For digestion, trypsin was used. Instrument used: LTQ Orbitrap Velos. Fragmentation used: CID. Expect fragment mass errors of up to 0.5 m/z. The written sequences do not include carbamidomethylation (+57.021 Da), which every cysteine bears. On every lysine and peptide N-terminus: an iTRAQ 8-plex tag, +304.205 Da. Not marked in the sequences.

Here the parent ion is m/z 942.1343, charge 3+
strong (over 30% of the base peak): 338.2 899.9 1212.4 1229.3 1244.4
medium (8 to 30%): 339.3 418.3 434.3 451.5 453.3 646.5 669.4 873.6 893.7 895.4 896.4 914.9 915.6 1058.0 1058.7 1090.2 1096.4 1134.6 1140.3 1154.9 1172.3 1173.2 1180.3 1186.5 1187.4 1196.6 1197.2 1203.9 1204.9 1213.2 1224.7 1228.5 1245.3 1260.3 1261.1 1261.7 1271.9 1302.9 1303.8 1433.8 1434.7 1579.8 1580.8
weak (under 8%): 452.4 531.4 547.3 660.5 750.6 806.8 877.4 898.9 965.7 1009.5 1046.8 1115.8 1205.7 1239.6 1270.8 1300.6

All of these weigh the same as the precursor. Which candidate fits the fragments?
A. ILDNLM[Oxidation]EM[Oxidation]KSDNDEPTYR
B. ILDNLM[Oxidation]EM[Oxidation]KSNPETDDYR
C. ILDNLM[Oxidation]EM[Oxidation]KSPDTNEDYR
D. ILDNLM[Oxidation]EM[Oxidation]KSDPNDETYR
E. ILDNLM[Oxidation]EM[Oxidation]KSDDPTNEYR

(B)
Matched ions (b and y): 11 for A, 15 for B, 12 for C, 11 for D and 11 for E.

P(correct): 0.99
What each peak is:
  338.2 y2
  418.3 b1
  453.3 y3
  531.4 b2
  646.5 b3
  669.4 y5
  873.6 b5
  877.4 y7-H2O
  895.4 y7
  896.4 y7 iso1
  899.9 b10-H2O++ or b10-NH3++
  965.7 b11++
  1009.5 y8
  1090.2 y15++
  1096.4 y9
  1186.5 b15++
  1203.9 y17++
  1244.4 b16++